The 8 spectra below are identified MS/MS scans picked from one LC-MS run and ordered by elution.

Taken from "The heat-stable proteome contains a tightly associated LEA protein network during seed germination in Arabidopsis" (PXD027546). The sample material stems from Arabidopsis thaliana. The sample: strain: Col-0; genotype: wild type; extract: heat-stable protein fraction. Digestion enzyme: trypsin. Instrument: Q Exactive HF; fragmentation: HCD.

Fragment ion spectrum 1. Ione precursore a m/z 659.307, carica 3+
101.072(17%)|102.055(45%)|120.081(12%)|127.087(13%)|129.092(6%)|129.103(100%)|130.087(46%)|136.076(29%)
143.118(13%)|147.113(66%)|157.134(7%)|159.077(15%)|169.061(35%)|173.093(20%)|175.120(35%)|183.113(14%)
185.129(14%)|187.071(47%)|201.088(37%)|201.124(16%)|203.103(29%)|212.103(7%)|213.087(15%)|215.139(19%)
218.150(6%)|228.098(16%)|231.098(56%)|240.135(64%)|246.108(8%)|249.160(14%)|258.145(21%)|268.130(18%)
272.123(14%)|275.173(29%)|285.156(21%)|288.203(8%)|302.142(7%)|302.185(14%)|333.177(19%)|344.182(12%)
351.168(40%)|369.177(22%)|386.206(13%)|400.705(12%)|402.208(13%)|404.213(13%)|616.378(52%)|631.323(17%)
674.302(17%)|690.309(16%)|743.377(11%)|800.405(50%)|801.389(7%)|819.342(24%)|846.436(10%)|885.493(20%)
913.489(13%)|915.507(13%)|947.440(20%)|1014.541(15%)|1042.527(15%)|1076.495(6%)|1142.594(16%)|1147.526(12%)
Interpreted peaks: 147.113: y1 +K; 333.177: y3 +GE; 690.309: y6 +NNE; 819.342: y7 +E; 947.440: y8 +K; 1076.495: y9 +E; 1147.526: y10 +A; 674.302: y12++ +AE; 187.071: b2 +EG; 129.103: y1-H2O; 130.087: y1-NH3; 169.061: b2-H2O; 268.130: b3-H2O; 369.177: b4-H2O; 102.055: a1; 159.077: a2; 258.145: a3; 272.123: int. AEA; 344.182: int. TEI
Best match: EGVTEIAEAEKENNEGEK (prob. 0.99)

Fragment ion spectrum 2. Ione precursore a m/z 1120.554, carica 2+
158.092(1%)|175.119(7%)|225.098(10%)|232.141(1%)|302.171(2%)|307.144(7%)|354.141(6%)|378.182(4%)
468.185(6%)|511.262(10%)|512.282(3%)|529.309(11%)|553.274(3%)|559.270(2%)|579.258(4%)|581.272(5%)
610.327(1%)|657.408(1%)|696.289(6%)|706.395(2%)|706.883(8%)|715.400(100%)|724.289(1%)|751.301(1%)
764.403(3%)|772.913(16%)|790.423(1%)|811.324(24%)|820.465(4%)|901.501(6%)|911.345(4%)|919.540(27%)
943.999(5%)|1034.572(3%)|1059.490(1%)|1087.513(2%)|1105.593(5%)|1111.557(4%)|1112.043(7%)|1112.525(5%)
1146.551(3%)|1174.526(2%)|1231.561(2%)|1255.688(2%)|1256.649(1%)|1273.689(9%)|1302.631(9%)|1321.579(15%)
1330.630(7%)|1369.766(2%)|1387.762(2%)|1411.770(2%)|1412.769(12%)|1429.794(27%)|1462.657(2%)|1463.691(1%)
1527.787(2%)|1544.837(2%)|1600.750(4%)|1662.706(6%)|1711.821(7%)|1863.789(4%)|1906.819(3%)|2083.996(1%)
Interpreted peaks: 175.119: y1 +R; 232.141: y2 +G; 529.309: y5 +PSL; 657.408: y6 +K; 820.465: y7 +Y; 919.540: y8 +V; 1034.572: y9 +D; 1105.593: y10 +A; 1429.794: y13 +PAR; 715.400: y13++; 1544.837: y14 +D; 772.913: y14++; 943.999: y17++ +NID; 225.098: b2 +SH; 354.141: b3 +E; 468.185: b4 +N; 581.272: b5 +I; 696.289: b6 +D; 811.324: b7 +D; 1321.579: b12; 1711.821: b15 +VYK; 158.092: y1-NH3; 512.282: y5-NH3; 1411.770: y13-H2O; 1412.769: y13-NH3; 706.395: y13-H2O++; 706.883: y13-NH3++; 1527.787: y14-NH3; 764.403: y14-NH3++; 553.274: a5; 1111.557: p-H2O++; 1112.043: p-NH3++; 511.262: int. PARAD
Best match: SHENIDDPARADVYKPSLGR (prob. 0.99)

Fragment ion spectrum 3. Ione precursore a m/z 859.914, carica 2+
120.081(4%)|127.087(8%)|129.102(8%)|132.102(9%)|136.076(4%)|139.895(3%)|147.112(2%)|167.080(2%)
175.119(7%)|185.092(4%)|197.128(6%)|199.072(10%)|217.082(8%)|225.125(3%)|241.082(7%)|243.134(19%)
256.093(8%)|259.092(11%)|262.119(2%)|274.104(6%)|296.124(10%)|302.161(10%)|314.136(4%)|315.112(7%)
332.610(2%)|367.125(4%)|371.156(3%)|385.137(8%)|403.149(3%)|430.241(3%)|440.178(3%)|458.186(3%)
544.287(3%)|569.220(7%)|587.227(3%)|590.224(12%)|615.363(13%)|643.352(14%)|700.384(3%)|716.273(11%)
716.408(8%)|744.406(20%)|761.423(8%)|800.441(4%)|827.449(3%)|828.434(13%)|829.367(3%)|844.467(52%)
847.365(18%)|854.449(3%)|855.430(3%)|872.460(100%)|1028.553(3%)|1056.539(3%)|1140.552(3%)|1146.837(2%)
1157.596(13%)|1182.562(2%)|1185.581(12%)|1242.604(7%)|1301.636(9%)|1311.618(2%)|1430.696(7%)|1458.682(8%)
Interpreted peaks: 132.102: y1 +L; 847.365: y8; 430.241: b4; 544.287: b6 +GG; 643.352: b7 +V; 744.406: b8 +T; 872.460: b9 +Q; 1056.539: b11 +PS; 1185.581: b12 +E; 1242.604: b13 +G; 1458.682: b15 +SE; 243.134: y2-H2O; 829.367: y8-H2O; 854.449: b9-H2O; 855.430: b9-NH3; 1311.618: b14-H2O; 716.408: a8; 844.467: a9; 1028.553: a11; 1157.596: a12; 167.080: int. PS-H2O; 185.092: int. PS; 199.072: int. SE-H2O; 217.082: int. SE; 241.082: int. EE-H2O; 256.093: int. SEG-H2O; 259.092: int. EE; 274.104: int. SEG; 296.124: int. PSE-H2O; 314.136: int. PSE; 371.156: int. PSEG; 403.149: int. EGSE; 458.186: int. PSEGS; 587.227: int. PSEGSE
Best match: RSVSGGVTQPSEGSEEL (prob. 0.99)

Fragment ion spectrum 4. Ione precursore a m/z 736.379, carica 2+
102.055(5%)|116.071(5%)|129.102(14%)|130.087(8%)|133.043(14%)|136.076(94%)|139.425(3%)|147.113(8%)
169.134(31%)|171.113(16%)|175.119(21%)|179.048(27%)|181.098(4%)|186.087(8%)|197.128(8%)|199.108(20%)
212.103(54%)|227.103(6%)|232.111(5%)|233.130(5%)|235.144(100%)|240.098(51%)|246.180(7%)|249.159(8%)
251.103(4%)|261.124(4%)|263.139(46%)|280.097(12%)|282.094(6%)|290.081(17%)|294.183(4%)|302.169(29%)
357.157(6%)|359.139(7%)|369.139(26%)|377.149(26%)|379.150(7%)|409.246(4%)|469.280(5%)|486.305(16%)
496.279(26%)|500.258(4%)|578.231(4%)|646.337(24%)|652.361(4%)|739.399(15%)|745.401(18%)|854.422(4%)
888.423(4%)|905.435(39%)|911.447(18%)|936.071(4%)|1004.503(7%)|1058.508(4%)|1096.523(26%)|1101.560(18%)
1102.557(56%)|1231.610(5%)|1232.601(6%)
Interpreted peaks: 147.113: y1 +K; 246.180: y2 +V; 409.246: y3 +Y; 496.279: y4 +S; 652.361: y6 +GV; 739.399: y7 +S; 854.422: y8 +D; 911.447: y9 +G; 1096.523: y11 +GQ; 263.139: b2 +VY; 129.102: y1-H2O; 130.087: y1-NH3; 235.144: a2; 136.076: Y immonium
Best match: VYIGQGDSGVSYVK (prob. 0.99)

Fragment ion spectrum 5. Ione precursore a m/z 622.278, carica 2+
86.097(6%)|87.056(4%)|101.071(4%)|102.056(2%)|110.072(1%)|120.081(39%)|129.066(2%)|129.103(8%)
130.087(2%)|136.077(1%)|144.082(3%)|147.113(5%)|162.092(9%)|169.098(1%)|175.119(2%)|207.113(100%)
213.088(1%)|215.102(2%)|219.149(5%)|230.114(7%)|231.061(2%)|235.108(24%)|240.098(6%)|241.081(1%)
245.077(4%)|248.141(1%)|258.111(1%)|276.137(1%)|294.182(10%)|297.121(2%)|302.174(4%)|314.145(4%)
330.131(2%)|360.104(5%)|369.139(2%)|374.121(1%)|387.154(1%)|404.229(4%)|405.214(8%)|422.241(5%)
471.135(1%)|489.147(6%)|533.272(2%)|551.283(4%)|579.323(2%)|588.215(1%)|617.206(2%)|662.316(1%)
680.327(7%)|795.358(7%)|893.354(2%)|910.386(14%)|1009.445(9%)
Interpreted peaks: 147.113: y1 +K; 294.182: y2 +F; 422.241: y3 +Q; 551.283: y4 +E; 680.327: y5 +E; 795.358: y6 +D; 910.386: y7 +D; 1009.445: y8 +V; 235.108: b2 +SF; 129.103: y1-H2O; 130.087: y1-NH3; 404.229: y3-H2O; 405.214: y3-NH3; 533.272: y4-H2O; 662.316: y5-H2O; 893.354: y7-NH3; 207.113: a2; 215.102: int. VD; 230.114: int. EQ-CO; 231.061: int. DD; 240.098: int. EQ-H2O; 245.077: int. DE; 248.141: int. QF-CO; 258.111: int. EQ; 276.137: int. QF; 330.131: int. VDD; 360.104: int. DDE; 369.139: int. EEQ-H2O; 374.121: int. DEE; 387.154: int. EEQ; 489.147: int. DDEE; 101.071: Q immonium; 102.056: E immonium; 120.081: F immonium
Best match: SFVDDEEQFK (prob. 0.99)

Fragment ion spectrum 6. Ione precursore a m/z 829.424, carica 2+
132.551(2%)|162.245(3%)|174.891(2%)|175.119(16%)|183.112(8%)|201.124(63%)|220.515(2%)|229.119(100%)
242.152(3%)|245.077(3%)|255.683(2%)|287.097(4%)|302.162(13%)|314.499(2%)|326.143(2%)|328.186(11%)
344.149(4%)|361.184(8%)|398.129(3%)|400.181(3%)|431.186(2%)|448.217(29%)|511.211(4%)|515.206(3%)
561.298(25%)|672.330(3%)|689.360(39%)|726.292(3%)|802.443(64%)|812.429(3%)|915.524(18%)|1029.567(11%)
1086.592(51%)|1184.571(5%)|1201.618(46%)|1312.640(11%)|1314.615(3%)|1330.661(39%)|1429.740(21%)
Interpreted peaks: 175.119: y1 +R; 361.184: y3 +GE; 448.217: y4 +S; 561.298: y5 +I; 689.360: y6 +Q; 802.443: y7 +L; 915.524: y8 +I; 1029.567: y9 +N; 1086.592: y10 +G; 1201.618: y11 +D; 1330.661: y12 +E; 1429.740: y13 +V; 229.119: b2 +VE; 328.186: b3 +V; 431.186: y4-NH3; 672.330: y6-NH3; 1312.640: y12-H2O; 726.292: b7-NH3; 201.124: a2; 242.152: int. LQ; 245.077: int. ED; 287.097: int. DGN; 344.149: int. VED; 400.181: int. DGNI
Best match: VEVEDGNILQISGER (prob. 0.99)

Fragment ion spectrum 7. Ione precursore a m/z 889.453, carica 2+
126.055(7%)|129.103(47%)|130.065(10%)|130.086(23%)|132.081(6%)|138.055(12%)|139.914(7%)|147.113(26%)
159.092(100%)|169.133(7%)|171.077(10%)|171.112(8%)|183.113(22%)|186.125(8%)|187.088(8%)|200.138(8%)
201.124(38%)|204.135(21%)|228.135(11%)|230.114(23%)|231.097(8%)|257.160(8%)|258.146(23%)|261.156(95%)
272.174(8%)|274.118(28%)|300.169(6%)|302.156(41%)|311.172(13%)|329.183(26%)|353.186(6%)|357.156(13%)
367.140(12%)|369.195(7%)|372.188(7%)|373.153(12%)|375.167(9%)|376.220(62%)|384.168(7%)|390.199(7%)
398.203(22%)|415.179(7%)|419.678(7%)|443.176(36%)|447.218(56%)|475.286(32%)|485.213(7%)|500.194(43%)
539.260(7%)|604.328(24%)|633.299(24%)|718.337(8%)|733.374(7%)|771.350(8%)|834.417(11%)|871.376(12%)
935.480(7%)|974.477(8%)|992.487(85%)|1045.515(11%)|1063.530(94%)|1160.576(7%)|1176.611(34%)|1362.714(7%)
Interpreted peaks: 147.113: y1 +K; 376.220: y3 +TQ; 475.286: y4 +V; 604.328: y5 +E; 733.374: y6 +E; 834.417: y7 +T; 935.480: y8 +T; 992.487: y9 +G; 1063.530: y10 +A; 1176.611: y11 +I; 1362.714: y12 +W; 228.135: b3 +GAV; 329.183: b4 +T; 1045.515: b11; 129.103: y1-H2O; 130.086: y1-NH3; 257.160: y2-H2O; 258.146: y2-NH3; 974.477: y9-H2O; 311.172: b4-H2O; 398.203: b5-H2O; 200.138: a3; 171.112: int. AV; 183.113: int. VT-H2O; 201.124: int. VT; 230.114: int. TQ; 231.097: int. TE; 272.174: int. WI-CO; 274.118: int. SW; 300.169: int. WI; 357.156: int. TSW-H2O; 375.167: int. TSW; 159.092: W immonium
Best match: GAVTSWIAGTTEEVTQK (prob. 0.99)

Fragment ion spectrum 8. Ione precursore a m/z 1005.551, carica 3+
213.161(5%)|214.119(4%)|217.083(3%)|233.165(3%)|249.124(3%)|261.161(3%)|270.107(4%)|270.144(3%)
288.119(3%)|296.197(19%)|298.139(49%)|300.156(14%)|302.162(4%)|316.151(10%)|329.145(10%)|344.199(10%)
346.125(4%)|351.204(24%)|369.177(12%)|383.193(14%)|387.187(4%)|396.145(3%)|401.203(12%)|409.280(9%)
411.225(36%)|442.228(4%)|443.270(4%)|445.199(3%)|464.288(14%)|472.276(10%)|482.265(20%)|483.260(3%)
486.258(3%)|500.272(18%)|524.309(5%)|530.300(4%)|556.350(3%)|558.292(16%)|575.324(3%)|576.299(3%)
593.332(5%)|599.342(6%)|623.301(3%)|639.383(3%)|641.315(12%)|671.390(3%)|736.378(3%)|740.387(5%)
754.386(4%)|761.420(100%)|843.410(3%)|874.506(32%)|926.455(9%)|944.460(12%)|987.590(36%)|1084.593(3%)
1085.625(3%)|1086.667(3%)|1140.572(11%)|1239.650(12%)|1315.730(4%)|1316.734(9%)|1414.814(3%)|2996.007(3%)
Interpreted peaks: 351.204: y3 +FGK; 464.288: y4 +L; 593.332: y5 +E; 761.420: y7 +PA; 874.506: y8 +L; 987.590: y9 +L; 1086.667: y10 +V; 1315.730: y12 +DN; 300.156: b3 +LAD; 401.203: b4 +T; 500.272: b5 +V; 599.342: b6 +V; 843.410: b8 +DE; 944.460: b9 +T; 1140.572: b11 +PV; 1239.650: b12 +V; 575.324: y5-H2O; 576.299: y5-NH3; 383.193: b4-H2O; 482.265: b5-H2O; 926.455: b9-H2O; 472.276: a5; 213.161: int. VI; 214.119: int. NV; 217.083: int. DT; 233.165: int. IF-CO; 249.124: int. FT; 261.161: int. IF; 270.107: int. ADT-H2O; 288.119: int. ADT; 296.197: int. PVV; 298.139: int. PAE; 316.151: int. DTV; 329.145: int. VDN; 346.125: int. DET; 387.187: int. ADTV; 409.280: int. PVVI; 411.225: int. LPAE; 442.228: int. DNVL; 556.350: int. PVVIF; 558.292: int. PAELF
Best match: LADTVVDETPVVIFTVDNVLLPAELFGK (prob. 0.99)